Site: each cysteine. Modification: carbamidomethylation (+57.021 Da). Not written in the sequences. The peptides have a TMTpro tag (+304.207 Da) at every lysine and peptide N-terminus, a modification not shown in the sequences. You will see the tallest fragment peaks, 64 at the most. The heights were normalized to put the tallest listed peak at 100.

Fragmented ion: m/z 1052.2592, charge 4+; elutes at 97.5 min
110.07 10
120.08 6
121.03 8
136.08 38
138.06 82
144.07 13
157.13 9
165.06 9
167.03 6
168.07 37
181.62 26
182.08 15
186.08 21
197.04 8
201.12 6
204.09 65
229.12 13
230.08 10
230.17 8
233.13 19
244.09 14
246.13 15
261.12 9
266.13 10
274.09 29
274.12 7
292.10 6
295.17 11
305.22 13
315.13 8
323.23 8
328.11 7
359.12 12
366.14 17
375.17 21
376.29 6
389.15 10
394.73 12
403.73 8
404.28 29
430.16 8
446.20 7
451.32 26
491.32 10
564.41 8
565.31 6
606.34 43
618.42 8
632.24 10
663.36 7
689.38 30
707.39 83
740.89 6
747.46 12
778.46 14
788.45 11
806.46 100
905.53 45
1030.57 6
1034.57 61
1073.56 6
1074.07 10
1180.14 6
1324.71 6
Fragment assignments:
- imm H, 110.07
- imm Y, 136.08
- y1, 182.08
- TV internal, 201.12
- VE internal, 229.12
- DN internal, 230.08
- PY-CO internal, 233.13
- EN internal, 244.09
- CI-CO internal, 246.13
- PY internal, 261.12
- HQ internal, 266.13
- CI internal, 274.12
- y2, 295.17
- tag ion, 305.22
- NEA internal, 315.13
- DNE internal, 359.12
- PYN internal, 375.17
- a1, 376.29
- CID internal, 389.15
- b1, 404.28
- DNEA internal, 430.16
- PYNA internal, 446.20
- b2, 491.32
- b3, 606.34
- b4-H2O, 689.38
- b4, 707.39
- a5, 778.46
- b5-H2O, 788.45
- b5, 806.46
- b6, 905.53
- b7, 1034.57
Call: VSDTVVEPYNATLSVHQLVENTDETYCIDNEALY
ID confidence: fairly high, 90%
Next best: none found
Mods: only the fixed ones; Explained intensity: 58%; Bond coverage: 9 of 33; Measured neutral mass: 4205.008 Da; Termini: one end was not made by the enzyme; Order not shown by the fragments: P8-A32

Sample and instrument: Organism of origin: Mus musculus. Conditions of this sample: strain: C57BL/6J; material: substantia nigra; extract: phosphopeptide enrichment (Fe-NTA); method: TMTpro multiplex, Orbitrap LC-MS/MS; mixed conditions: alpha-synuclein monomer or preformed fibril injection, normoxia (21% oxygen) or hypoxia (11% oxygen). The peptides result from digestion with trypsin. Peptides were fragmented with HCD.